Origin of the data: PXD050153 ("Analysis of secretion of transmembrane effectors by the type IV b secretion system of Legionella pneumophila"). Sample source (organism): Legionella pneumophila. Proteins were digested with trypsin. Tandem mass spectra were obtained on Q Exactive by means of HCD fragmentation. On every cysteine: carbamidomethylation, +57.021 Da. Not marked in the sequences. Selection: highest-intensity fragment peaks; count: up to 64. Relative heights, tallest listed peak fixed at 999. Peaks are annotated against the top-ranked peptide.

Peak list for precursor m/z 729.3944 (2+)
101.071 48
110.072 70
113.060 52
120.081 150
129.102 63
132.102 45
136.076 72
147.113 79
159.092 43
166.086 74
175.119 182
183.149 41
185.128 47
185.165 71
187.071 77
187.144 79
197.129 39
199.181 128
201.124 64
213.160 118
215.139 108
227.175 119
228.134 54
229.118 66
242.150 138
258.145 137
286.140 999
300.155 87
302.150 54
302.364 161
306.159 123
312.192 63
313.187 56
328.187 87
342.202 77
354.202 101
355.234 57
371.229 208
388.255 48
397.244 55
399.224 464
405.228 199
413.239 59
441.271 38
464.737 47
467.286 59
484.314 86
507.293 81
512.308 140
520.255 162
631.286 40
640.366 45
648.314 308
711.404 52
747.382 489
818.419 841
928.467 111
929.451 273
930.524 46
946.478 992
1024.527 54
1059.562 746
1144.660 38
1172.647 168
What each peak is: {"y1 +R": 175.119, "y2 +M": 306.159, "y3 +V": 405.228, "y4 +D": 520.255, "y5 +Q": 648.314, "y6 +V": 747.382, "y7 +A": 818.419, "y8 +Q": 946.478, "y9 +L": 1059.562, "y10 +L": 1172.647, "b2 +AD": 187.071, "b3 +V": 286.140, "b4 +L": 399.224, "b5 +L": 512.308, "b6 +Q": 640.366, "b7 +A": 711.404, "y5-NH3": 631.286, "y8-H2O": 928.467, "y8-NH3": 929.451, "y8-H2O 2+": 464.737, "a3": 258.145, "a4": 371.229, "a5": 484.314, "int. VL-CO": 185.165, "int. LL-CO": 199.181, "int. VL": 213.160, "int. LL": 227.175, "int. VQ": 228.134, "int. LQ": 242.150, "int. LQA": 313.187, "int. DVL": 328.187, "int. LLQ": 355.234, "int. DVLL": 441.271, "immonium Q": 101.071}
Call: ADVLLQAVQDVMR
Estimated probability: 99%
Mods: none
Theoretical neutral mass: 1456.7708 Da
Mass error: +2.4 ppm
Backbone bonds with an ion: 11 of 12